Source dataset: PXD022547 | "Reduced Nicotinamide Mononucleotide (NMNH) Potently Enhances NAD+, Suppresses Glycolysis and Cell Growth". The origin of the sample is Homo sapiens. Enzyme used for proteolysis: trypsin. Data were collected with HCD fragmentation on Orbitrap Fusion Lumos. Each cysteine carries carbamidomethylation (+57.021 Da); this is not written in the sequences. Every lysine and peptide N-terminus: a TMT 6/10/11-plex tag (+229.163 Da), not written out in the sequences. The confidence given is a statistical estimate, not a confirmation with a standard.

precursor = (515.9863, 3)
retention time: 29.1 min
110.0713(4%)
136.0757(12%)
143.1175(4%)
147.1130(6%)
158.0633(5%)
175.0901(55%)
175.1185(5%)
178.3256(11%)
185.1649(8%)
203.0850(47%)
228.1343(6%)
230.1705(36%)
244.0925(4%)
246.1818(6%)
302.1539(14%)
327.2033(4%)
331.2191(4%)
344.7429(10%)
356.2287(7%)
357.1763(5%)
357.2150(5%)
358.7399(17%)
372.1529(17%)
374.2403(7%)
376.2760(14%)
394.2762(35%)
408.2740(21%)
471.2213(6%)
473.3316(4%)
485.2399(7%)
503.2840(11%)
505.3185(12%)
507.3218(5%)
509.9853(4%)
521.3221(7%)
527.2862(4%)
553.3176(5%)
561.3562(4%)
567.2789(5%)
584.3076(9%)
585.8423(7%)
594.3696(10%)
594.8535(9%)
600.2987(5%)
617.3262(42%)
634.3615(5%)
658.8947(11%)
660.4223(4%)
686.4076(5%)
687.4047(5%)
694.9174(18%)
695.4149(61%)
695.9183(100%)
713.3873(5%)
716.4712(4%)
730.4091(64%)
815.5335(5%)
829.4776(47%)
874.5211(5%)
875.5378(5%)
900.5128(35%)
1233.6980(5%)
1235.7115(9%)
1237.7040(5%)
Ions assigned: 230.1705 is intact tag | 408.2740 is b3^2 | 358.7399 is b2^2 | 376.2760 is y1 | 505.3185 is y2 | 594.3696 is y6^2 | 585.8423 is b6^2 | 521.3221 is b5^2 | 815.5335 is b3 | 634.3615 is y3 | 716.4712 is b2 | 509.9853 is precursor-18^3 | 331.2191 is a1
Proposed peptide: EKVPEEK
How sure: 99%
Modifications: only the fixed ones
Elemental formula: C61[13C]12H123N12[15N]3O20
Calculated monoisotopic mass: 1544.9382 Da
Explained intensity: 16%
Backbone bonds with an ion: 6 of 6
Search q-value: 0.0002
Precursor neutral mass: 1544.937 Da